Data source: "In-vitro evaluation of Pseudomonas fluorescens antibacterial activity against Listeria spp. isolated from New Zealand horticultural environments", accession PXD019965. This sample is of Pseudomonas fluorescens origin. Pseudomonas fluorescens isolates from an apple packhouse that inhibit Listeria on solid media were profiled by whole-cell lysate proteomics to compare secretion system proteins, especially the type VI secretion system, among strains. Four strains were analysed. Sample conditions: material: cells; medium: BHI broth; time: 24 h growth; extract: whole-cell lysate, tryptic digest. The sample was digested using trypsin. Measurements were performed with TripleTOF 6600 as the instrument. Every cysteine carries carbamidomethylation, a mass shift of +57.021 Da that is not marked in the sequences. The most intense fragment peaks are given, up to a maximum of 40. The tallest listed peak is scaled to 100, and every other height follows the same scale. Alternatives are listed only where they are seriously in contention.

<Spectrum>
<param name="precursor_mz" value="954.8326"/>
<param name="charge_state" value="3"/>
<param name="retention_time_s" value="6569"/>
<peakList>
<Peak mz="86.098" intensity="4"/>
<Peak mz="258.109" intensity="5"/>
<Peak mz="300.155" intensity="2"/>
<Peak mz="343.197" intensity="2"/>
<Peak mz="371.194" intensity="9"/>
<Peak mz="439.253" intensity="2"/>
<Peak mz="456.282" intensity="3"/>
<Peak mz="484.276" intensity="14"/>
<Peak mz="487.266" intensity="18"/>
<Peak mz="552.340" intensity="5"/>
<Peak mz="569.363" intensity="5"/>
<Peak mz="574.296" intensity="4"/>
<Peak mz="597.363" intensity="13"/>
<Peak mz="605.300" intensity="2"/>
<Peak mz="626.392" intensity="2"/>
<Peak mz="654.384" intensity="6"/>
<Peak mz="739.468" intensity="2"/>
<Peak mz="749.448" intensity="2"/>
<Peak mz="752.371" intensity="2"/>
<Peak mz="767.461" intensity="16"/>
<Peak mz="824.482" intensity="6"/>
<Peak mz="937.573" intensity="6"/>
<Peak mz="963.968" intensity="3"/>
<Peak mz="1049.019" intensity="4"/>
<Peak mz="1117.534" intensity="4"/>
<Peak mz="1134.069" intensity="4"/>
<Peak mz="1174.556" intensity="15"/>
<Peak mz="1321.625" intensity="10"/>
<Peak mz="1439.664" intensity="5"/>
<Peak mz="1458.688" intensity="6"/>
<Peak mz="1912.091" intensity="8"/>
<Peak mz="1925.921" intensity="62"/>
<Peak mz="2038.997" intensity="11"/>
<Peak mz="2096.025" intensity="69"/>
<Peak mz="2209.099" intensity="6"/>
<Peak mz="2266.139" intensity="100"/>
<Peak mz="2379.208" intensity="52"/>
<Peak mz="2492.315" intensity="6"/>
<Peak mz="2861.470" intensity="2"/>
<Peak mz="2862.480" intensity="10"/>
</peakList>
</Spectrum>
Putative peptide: AGELLLGLGIPLEQHFGPMSEVSPGWK
Chance of being right: 0.99
Molecular formula: C132H204N32O37S | Precursor mass error: -0.9 ppm | Bonds covered: 14 of 26 | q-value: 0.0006 | Order not fixed by the main ion series: A1-E3, P11-Q14, P18-V22, P24-K27
Marked peaks:
ion	m/z
immonium L/I	86.098
b3	258.109
internal GEL	300.155
a4	343.197
b4	371.194
a5	456.282
b5	484.276
y4	487.266
a6	569.363
y5	574.296
b6	597.363
internal PLEQH	605.300
b7	654.384
a8	739.468
b8-H2O	749.448
internal PLEQHF	752.371
b8	767.461
b9	824.482
b10	937.573
y10	1117.534
y11	1174.556
y12	1321.625
y13	1458.688
y17	1925.921
y18	2038.997
y19	2096.025
y20	2209.099
y21	2266.139
y22	2379.208
y23	2492.315
precursor	2862.480